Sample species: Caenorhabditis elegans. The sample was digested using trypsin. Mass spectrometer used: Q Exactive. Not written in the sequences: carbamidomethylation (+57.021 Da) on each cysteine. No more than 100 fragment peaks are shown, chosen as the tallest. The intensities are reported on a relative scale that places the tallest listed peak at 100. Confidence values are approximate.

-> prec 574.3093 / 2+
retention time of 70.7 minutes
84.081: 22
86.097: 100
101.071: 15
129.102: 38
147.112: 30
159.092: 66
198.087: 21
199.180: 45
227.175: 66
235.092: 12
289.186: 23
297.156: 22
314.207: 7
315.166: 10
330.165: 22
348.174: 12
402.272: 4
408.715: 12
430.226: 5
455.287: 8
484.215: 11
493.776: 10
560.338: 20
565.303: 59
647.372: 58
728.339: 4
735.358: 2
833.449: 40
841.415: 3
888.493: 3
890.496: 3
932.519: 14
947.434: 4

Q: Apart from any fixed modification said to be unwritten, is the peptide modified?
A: No modifications to list.

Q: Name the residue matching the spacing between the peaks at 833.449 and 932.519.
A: That is a gap of 99.070, so it matches valine (V) (residue mass 99.068).

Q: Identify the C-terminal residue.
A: Lysine, symbol K.

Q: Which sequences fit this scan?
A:
1. QSVWSSAIAAK [99%]

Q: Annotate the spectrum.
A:
84.081	Imm-K-NH3
86.097	Imm-L/I
101.071	a1
129.102	y1-H2O
147.112	y1
159.092	Imm-W
198.087	b2-H2O
289.186	y3
297.156	b3-H2O
315.166	b3
402.272	y4
408.715	y8-NH3 2+
484.215	b4-NH3
560.338	y6
565.303	precursor-H2O 2+
647.372	y7
728.339	b7-H2O
833.449	y8
841.415	b8-H2O
932.519	y9

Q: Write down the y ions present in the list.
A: y1, y3, y4, y6, y7, y8 and y9.

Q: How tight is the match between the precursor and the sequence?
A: The computed m/z is 574.3089; the error is therefore +0.6 ppm.

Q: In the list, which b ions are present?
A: b3.

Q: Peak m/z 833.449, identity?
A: For m/z 833.449, the assignment is y8: the last 8 residues (WSSAIAAK), charge 1+.